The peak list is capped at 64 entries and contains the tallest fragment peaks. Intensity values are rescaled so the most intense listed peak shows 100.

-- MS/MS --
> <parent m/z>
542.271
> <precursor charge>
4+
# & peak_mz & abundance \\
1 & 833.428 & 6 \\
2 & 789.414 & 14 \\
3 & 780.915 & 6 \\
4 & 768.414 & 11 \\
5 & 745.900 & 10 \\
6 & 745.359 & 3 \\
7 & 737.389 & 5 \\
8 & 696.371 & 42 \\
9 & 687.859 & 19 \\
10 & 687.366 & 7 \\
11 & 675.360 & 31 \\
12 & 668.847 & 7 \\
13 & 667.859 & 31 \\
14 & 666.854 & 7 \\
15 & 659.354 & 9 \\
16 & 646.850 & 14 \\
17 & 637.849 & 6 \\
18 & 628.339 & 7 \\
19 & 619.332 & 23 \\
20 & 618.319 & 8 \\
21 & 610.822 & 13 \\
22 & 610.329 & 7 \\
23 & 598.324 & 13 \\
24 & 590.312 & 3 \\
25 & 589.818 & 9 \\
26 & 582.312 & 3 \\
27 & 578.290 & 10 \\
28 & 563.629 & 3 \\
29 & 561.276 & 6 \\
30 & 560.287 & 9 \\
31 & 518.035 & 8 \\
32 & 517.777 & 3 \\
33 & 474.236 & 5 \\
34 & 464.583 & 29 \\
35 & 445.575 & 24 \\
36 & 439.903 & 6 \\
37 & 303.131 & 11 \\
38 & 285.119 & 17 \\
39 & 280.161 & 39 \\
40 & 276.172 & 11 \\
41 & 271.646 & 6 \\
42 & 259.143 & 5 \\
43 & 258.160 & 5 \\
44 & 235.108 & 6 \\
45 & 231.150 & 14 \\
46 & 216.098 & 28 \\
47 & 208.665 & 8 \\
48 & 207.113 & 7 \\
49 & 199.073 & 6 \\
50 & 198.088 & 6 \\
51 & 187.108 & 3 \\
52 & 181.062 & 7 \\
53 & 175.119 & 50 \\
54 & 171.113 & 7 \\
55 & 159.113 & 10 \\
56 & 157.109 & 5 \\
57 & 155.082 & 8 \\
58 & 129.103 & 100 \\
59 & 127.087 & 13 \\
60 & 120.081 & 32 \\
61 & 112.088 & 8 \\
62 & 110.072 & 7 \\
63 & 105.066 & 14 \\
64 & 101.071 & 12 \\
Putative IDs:
1. KFSQSVGPGAVRPES[+79.9663]PMRR (confidence 99%)
Monoisotopic mass: 2165.0565 Da
Bond coverage: 5 of 18
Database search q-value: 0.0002
Measured neutral mass: 2165.055 Da
Residues the ladder does not order: K1-F2, S3-S5, G7-S15, P16-R18
Matched peaks:
175.119: y1
696.371: y13-H3PO4²⁺
280.161: y4²⁺
120.081: imm. F
667.859: y12-H3PO4²⁺
619.332: y11-H3PO4²⁺
285.119: internal SQS-H2O
789.414: y15-H3PO4²⁺
101.071: imm. Q
303.131: internal SQS
276.172: b2
745.900: y14-H3PO4²⁺
578.290: b5
659.354: b6-H2O
560.287: b5-H2O
112.088: imm. R-NH3
628.339: y5-H3PO4
271.646: y4-NH3²⁺
561.276: b5-NH3
474.236: b4-NH3
157.109: y1-H2O
258.160: b2-H2O
259.143: b2-NH3
745.359: y13²⁺
187.108: y4³⁺
517.777: precursor-H3PO4⁴⁺

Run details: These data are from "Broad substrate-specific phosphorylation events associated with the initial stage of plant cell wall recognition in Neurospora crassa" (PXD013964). Origin (species): Neurospora crassa. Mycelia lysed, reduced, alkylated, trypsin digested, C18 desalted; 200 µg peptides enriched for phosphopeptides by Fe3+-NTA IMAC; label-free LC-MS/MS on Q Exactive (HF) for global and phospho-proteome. The digesting enzyme was trypsin.